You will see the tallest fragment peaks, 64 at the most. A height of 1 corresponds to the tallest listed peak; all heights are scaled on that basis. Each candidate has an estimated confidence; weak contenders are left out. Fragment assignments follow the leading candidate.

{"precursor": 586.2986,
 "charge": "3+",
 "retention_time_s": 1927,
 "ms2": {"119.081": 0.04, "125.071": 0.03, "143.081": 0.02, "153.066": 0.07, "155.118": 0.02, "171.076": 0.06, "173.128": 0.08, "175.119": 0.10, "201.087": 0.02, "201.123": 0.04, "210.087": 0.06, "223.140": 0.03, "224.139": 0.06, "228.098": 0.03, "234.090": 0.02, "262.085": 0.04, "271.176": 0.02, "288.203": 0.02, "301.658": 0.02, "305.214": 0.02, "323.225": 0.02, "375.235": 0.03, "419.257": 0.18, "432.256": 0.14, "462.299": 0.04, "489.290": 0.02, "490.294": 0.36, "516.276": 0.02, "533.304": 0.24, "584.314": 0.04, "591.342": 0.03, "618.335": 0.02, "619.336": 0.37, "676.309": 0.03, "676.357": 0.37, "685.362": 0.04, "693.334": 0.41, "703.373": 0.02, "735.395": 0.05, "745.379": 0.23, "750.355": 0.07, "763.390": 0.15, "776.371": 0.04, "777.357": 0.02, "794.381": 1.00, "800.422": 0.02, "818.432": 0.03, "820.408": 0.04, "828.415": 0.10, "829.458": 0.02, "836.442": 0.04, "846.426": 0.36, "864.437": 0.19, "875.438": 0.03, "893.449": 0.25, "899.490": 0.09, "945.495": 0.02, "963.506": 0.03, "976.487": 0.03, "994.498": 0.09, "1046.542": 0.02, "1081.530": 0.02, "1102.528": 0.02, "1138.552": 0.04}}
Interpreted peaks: 794.381 = y7, 693.334 = y6, 619.336 = b3, 676.357 = b4, 490.294 = b2, 846.426 = b6-H2O, 893.449 = y8, 533.304 = y5, 745.379 = b5-H2O, 864.437 = b6, 419.257 = b1, 763.390 = b5, 432.256 = y4, 175.119 = y1, 994.498 = y9, 173.128 = int TV-CO, 735.395 = a5, 201.123 = int TV, 262.085 = int TC[Carbamidomethyl], 1138.552 = y11, 776.371 = y7-H2O, 462.299 = a2, 836.442 = a6, 591.342 = a3, 875.438 = y8-H2O, 976.487 = y9-H2O, 375.235 = y3, 676.309 = y6-NH3, 963.506 = b7, 777.357 = y7-NH3, 234.090 = int TC[Carbamidomethyl]-CO, 305.214 = tag ion, 516.276 = y5-NH3, 945.495 = b7-H2O, 201.087 = int AE, 1081.530 = y10, 288.203 = y2, 271.176 = y2-NH3, 1046.542 = b8-H2O
Top hit: [TMTpro]-NAEGSTVTC[Carbamidomethyl]TGSIR, probability 0.99
PTMs: a TMTpro tag on the N-terminus and carbamidomethylation on C9
Chemical formula: C64[13C]7H122N20[15N]2O27S
Precursor mass error: -0.4 ppm
Explained intensity: 85%
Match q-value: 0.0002
Neutral mass: 1755.874 Da

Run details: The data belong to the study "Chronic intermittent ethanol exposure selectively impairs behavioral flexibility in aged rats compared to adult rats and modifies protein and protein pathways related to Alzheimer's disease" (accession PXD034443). The specimen is from Rattus norvegicus. Sample conditions: material: hippocampus; time: aged (70 weeks old at start); tmt mix: ethanol gavage and water gavage rats; fraction: 14. Cleaved with trypsin. MS/MS acquired on Q Exactive HF.